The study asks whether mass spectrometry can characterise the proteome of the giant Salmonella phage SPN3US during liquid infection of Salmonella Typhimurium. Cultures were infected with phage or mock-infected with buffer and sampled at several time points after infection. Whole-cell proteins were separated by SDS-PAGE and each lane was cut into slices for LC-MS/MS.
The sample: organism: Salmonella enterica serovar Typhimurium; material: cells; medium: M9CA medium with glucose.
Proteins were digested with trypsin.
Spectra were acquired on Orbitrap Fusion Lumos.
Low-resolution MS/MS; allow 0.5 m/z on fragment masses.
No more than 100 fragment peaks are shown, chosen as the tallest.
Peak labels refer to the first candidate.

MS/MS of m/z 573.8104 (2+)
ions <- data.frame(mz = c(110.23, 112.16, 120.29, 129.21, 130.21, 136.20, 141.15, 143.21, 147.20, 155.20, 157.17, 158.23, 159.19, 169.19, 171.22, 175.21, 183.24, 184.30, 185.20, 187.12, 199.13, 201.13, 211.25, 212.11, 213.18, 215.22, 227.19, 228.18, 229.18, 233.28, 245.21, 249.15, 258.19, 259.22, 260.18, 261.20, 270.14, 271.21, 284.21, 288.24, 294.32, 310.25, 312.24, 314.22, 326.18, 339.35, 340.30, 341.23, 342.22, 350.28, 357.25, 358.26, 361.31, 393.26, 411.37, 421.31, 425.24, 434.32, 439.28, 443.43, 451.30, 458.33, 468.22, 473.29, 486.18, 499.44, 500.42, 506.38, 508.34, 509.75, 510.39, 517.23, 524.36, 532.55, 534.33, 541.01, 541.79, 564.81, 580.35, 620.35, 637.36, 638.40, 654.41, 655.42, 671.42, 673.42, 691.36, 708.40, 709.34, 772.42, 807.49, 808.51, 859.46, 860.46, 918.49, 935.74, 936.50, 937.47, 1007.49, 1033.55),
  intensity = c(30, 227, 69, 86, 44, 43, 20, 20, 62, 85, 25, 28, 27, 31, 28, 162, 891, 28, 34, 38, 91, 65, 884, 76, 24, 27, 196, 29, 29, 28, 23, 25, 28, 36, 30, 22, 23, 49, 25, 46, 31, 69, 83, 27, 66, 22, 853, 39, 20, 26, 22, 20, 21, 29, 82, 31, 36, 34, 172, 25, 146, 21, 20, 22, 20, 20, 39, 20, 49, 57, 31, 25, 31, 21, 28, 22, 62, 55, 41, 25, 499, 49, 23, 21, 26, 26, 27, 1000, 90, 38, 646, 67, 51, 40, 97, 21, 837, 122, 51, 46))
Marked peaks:
112.16: a1
136.20: Imm-Y
157.17: y1-H2O
175.21: y1
183.24: a2
211.25: b2
271.21: y2-NH3
288.24: y2
312.24: a3
340.30: b3
411.37: a4
421.31: b4-H2O
434.32: y3-NH3
439.28: b4
451.30: y3
510.39: b5
580.35: y4
620.35: y5-NH3
637.36: y5
638.40: y5 iso1
691.36: y6-NH3
708.40: y6
709.34: y6 iso1
807.49: y7
808.51: y7 iso1
859.46: b8
918.49: y8-H2O
936.50: y8
937.47: y8 iso1
1007.49: y9
First choice: [+26.0157]-LAEVAGEYLR
Conf.: moderate, 80%
Precursor neutral mass: 1145.606 Da